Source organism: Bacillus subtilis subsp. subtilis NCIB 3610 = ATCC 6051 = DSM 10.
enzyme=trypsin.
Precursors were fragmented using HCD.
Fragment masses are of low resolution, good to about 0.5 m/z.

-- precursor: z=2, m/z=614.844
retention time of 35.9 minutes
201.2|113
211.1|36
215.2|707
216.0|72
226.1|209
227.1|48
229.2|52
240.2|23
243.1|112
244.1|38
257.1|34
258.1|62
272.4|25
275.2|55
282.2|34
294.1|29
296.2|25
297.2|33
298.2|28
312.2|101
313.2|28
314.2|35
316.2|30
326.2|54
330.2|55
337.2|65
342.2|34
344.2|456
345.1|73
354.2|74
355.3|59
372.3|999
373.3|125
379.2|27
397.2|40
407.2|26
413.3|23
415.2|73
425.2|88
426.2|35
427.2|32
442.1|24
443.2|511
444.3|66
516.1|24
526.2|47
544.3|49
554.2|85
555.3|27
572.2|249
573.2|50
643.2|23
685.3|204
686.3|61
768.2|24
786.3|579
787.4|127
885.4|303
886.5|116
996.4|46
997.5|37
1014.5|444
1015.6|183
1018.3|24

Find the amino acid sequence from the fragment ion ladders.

Precursor at m/z 614.844 and 2+, hence neutral mass 1227.673 Da.

y series, C-terminal residue first, counted from water plus a proton (19.018):
y2 275.2: +256.2 = a mass that would fit K/Q + K/Q
y3 372.3: +97.1 = P
y5 572.2: +199.9 = tentatively A + E, or L/I + S, or T + V, order unknown
y6 685.3: +113.1 = L/I
y7 786.3: +101.0 = T
y8 885.4: +99.1 = V
y9 1014.5: +129.1 = E
Subtracting the last y ion from MH+: 214.2 = tentatively D + V, or L/I + T, order unknown

We read the b series from the N-terminus, starting from a proton (1.007):
b2 215.2: +214.2 = tentatively D + V, or L/I + T, order unknown
b3 344.2: +129.0 = E
b5 544.3: +200.1 = tentatively A + E, or L/I + S, or T + V, order unknown

What the steps support is [214.2]EVTL[199.9]P[256.2]; they leave the rest open. L stands for leucine or isoleucine, which have the same mass.

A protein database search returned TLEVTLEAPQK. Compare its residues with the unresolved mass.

TL accounts for the 214.2 gap (calc. 214.132).
EA accounts for the 199.9 gap (calc. 200.080).
QK accounts for the 256.2 gap (calc. 256.154).
The peptide's calculated mass is 1227.671 Da.

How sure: firm, 99%
Peak annotations: 275.2: y2, 372.3: y3, 572.2: y5, 685.3: y6, 786.3: y7, 885.4: y8, 1014.5: y9, 215.2: b2, 344.2: b3, 544.3: b5, 257.1: y2-H2O, 258.1: y2-NH3, 354.2: y3-H2O, 554.2: y5-H2O, 996.4: y9-H2O, 326.2: b3-H2O, 526.2: b5-H2O, 316.2: a3, 415.2: a4, 425.2: y4-H2O or b4-H2O, 443.2: y4 or b4, 373.3: y3+i, 573.2: y5+i, 686.3: y6+i, 787.4: y7+i, 886.5: y8+i, 1015.6: y9+i